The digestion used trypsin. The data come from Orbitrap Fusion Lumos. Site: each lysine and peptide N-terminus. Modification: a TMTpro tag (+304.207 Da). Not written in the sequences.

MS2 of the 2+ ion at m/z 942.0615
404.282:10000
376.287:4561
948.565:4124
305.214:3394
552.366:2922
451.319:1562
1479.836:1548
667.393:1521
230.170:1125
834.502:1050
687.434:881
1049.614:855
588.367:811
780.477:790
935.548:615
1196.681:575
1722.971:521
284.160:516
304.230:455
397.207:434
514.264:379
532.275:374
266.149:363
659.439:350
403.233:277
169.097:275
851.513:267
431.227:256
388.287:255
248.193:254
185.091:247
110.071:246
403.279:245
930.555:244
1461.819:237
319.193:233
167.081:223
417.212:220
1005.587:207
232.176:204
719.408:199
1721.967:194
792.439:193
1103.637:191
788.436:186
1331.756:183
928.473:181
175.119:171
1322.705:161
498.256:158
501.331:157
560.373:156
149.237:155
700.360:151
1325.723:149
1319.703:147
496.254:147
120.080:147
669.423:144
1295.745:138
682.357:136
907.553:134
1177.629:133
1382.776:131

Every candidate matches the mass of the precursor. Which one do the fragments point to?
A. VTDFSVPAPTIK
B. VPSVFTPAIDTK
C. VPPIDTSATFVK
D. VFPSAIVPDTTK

The answer is B, VPSVFTPAIDTK.

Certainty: 99%
Identified fragments: b1 = 404.282; a1 = 376.287; y6 = 948.565; cleaved tag = 305.214; y2 = 552.366; y1 = 451.319; y11 = 1479.836; y3 = 667.393; b5 = 834.502; b4 = 687.434; y7 = 1049.614; b3 = 588.367; y4 = 780.477; b6 = 935.548; y8 = 1196.681; internal PSV = 284.160; internal PAID = 397.207; internal PSVFT = 532.275; internal PSV-H2O = 266.149; a4 = 659.439; internal PA = 169.097; y5 = 851.513; internal PSVF = 431.227; internal PS = 185.091; y6-H2O = 930.555; y11-H2O = 1461.819; internal PS-H2O = 167.081; internal FTPA = 417.212; b8 = 1103.637; b10 = 1331.756; internal PAIDT = 498.256; b2 = 501.331; a3 = 560.373; imm F = 120.080; b4-H2O = 669.423; y9 = 1295.745; a6 = 907.553; y10 = 1382.776